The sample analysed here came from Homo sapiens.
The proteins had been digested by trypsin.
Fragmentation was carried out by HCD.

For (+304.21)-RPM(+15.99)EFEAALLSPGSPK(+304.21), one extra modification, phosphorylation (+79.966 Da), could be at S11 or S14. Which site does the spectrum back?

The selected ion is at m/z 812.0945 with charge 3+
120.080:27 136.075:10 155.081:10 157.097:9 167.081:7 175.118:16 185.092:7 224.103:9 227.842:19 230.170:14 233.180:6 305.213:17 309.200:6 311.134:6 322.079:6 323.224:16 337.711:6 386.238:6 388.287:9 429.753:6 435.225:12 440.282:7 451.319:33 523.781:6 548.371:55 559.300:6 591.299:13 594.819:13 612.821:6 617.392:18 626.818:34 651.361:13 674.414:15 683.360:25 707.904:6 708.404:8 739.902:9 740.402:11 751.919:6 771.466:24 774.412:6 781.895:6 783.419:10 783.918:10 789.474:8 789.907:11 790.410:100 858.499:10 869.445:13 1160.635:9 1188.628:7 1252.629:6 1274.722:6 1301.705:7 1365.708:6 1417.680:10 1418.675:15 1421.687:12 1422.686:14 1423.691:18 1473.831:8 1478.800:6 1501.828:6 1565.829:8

The location is S14: (+304.21)-RPM(+15.99)EFEAALLSPGS(+79.97)PK(+304.21). For y5 2+ at 435.225, b11 2+ at 783.419 and y5 at 869.445, S14 gives a match and placement on S11 gives none.

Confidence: secure, 99%
What each peak is:
548.371  y2
626.818  b8 2+
451.319  y1
120.080  immonium F
683.360  b9 2+
771.466  y5-H3PO4
617.392  y3-H3PO4
305.213  whole tag
674.414  y4-H3PO4
591.299  b7 2+
869.445  y5
435.225  y5 2+
740.402  b10 2+ M+1
155.081  int(PG)
783.918  b11 2+ M+1
858.499  y6-H3PO4
783.419  b11 2+
739.902  b10 2+
157.097  int(SP-CO)
1565.829  b11
167.081  int(SP-H2O)
185.092  int(SP)
1301.705  b9-CH4SO
1188.628  b8-CH4SO
322.079  int(PGS(+79.97))
337.711  y4-H3PO4 2+
386.238  y5-H3PO4 2+
1365.708  b9
1501.828  b11-CH4SO
309.200  y3-H3PO4 2+
774.412  b11-H2O 2+
1252.629  b8
429.753  y6-H3PO4 2+
1478.800  b10